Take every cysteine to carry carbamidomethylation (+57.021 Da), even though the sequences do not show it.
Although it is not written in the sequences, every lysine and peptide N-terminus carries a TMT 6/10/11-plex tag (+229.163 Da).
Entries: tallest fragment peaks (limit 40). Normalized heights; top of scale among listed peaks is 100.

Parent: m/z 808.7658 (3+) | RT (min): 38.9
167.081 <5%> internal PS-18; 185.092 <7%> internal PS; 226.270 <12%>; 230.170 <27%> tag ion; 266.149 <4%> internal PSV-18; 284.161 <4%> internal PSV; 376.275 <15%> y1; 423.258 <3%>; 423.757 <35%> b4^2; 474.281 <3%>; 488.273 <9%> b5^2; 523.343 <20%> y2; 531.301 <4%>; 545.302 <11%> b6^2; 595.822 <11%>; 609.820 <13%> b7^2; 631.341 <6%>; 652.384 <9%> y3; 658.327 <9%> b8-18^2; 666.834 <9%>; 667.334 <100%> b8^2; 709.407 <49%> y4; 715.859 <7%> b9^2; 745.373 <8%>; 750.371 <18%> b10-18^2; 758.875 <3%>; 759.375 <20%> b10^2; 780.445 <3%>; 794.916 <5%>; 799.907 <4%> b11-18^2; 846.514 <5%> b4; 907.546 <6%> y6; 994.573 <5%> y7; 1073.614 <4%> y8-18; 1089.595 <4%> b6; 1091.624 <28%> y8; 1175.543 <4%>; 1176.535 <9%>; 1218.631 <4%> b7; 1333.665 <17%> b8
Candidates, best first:
- GKSDENEDPSVVGEFK: 99%
PTMs: only the fixed ones
Chemical formula: C97[13C]12H173N22[15N]3O36
Error: -1.4 ppm
Intensity explained: 85%
Bond coverage: 11 of 15
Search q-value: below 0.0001
Protein's organism: Homo sapiens
Observed mass: 2423.276 Da

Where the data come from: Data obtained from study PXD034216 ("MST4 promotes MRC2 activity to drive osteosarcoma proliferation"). The biological source of the sample is Homo sapiens. Recorded for this sample: strain: SaOS-2; material: osteosarcoma cells; tmt mix: MST4 overexpression and empty vector control, three replicates each. Digested with trypsin. Acquisition details: instrument Orbitrap Fusion, fragmentation HCD.